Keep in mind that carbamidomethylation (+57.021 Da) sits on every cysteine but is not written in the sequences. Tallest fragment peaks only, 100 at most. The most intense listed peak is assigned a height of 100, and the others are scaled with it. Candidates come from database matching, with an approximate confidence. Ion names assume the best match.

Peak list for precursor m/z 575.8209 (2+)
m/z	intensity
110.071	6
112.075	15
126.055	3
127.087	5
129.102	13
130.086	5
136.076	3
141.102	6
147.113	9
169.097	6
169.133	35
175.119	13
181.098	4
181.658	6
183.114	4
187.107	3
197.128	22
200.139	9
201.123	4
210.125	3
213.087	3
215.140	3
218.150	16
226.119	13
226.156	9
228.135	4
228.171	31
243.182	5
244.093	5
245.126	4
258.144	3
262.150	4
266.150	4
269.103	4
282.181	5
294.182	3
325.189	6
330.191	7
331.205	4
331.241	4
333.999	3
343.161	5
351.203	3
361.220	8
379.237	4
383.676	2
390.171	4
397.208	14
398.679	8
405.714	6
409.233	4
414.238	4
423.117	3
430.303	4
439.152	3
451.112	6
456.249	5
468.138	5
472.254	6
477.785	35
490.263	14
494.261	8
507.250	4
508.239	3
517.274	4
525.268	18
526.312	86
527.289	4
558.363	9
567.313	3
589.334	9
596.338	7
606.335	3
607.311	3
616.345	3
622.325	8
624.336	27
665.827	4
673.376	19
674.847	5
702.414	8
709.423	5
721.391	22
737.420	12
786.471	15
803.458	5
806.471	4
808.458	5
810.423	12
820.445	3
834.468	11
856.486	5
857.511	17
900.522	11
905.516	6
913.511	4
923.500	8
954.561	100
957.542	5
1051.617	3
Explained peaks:
* 175.119 = y1+
* 331.205 = y3+
* 517.274 = y5+
* 616.345 = y6+
* 673.376 = y7+
* 810.423 = y8+
* 405.714 = y8++
* 923.500 = y9+
* 228.135 = b2+
* 820.445 = b8+
* 397.208 = y8-NH3++
* 210.125 = b2-H2O+
* 200.139 = a2+
* 567.313 = precursor-NH3++
* 110.071 = imm(H)
Best match: QVIHGVADVGR (good)
Modified residues: none | Molecular formula: C49H83N17O15 | Calculated monoisotopic mass: 1149.6255 Da | Precursor error: +1.6 ppm | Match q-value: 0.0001 | Protein match: Probable adenylyltransferase/sulfurtransferase MoeZ (moeZ, P9WMN7) | Residues: 85-95 | Protein's organism: Mycobacterium tuberculosis | Observed mass: 1149.627 Da
Likely interfering peptide: VPPALDQVIAK [z=2] - y1+ 147.113, b2+ 197.128, y2+ 218.150, b3+ 294.182, y4+ 430.303, y5+ 558.363, b7+ 721.391, y7+ 786.471, y8+ 857.511, y9+ 954.561, y10+ 1051.617

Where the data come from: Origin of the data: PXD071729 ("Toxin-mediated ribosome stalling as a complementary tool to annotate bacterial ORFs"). Organism of origin: Mycobacterium tuberculosis H37Rv. The proteins had been digested by trypsin. The mass spectrometer was Orbitrap Eclipse.